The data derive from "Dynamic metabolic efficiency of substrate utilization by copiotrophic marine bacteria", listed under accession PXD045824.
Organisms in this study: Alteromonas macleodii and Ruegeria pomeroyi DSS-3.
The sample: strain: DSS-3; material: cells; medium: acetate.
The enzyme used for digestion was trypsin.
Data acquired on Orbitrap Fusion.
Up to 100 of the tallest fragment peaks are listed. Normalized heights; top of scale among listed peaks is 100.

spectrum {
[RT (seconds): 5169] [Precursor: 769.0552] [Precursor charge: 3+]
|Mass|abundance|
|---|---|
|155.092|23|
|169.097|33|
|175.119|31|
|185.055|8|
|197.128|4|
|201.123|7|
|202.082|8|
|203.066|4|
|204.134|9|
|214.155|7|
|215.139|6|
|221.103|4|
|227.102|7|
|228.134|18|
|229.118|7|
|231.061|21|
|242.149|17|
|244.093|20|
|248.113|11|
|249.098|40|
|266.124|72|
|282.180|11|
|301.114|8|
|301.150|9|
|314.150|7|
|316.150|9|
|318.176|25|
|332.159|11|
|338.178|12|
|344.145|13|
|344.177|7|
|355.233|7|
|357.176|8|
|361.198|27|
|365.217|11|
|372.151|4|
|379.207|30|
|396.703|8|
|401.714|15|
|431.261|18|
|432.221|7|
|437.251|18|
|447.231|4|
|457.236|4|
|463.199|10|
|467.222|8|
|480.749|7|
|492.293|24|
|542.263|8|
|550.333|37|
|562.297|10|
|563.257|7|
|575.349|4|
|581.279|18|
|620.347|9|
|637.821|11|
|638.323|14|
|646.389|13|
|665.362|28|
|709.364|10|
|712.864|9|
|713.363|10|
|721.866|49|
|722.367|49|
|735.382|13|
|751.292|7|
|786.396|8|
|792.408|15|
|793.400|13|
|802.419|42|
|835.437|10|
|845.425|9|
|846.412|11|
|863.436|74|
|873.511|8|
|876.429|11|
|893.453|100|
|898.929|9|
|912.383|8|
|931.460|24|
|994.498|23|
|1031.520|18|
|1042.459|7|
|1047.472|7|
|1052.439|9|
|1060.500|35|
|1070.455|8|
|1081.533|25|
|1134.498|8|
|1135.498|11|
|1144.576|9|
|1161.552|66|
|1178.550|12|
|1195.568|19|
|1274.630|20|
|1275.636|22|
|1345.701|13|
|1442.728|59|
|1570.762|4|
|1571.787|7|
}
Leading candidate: HQLLQDGAPALTEEHDIVYR, 0.99
Monoisotopic mass: 2304.1499 Da; Explained intensity: 65%; Bonds covered: 18 of 19; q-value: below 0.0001; Source protein: FAS1-like dehydratase domain-containing protein (SPO1598, Q5LT16); Position in protein: 127-146; Neutral mass: 2304.144 Da; Residues whose order the peaks leave open: H1-Q2
Ion assignments: {"175.12": "y1", "338.18": "y2", "437.25": "y3", "550.33": "y4", "665.36": "y5", "802.42": "y6", "401.71": "y6^2", "931.46": "y7", "1060.50": "y8", "1161.55": "y9", "581.28": "y9^2", "1274.63": "y10", "637.82": "y10^2", "1442.73": "y12", "721.87": "y12^2", "266.12": "b2", "379.21": "b3", "492.29": "b4", "620.35": "b5", "735.38": "b6", "792.41": "b7", "396.70": "b7^2", "863.44": "b8", "432.22": "b8^2", "480.75": "b9^2", "1031.52": "b10", "457.24": "y7-H2O^2", "712.86": "y12-H2O^2", "898.93": "y16-NH3^2", "248.11": "b2-H2O", "249.10": "b2-NH3", "361.20": "b3-H2O", "845.43": "b8-H2O", "846.41": "b8-NH3", "835.44": "a8", "169.10": "int(AP)", "197.13": "int(LT-H2O)", "201.12": "int(DI-CO)", "214.16": "int(QL-CO)", "215.14": "int(LT)", "229.12": "int(DI)", "242.15": "int(QL)", "244.09": "int(QD)", "282.18": "int(PAL)", "301.11": "int(QDG)", "355.23": "int(QLL)", "357.18": "int(LQD)", "372.15": "int(QDGA)", "638.32": "y10^2 M+1", "713.36": "y12-H2O^2 M+1", "722.37": "y12^2 M+1", "1275.64": "y10 M+1"}
Probable co-eluting peptide: DDINSTPSFMINGK/2 at m/z 769.86, with y2 204.13, b2 231.06, y3 318.18, b3 344.15, y4 431.26, y5 562.30, y6 709.36, y8 893.45, y9 994.50, y10 1081.53, y11 1195.57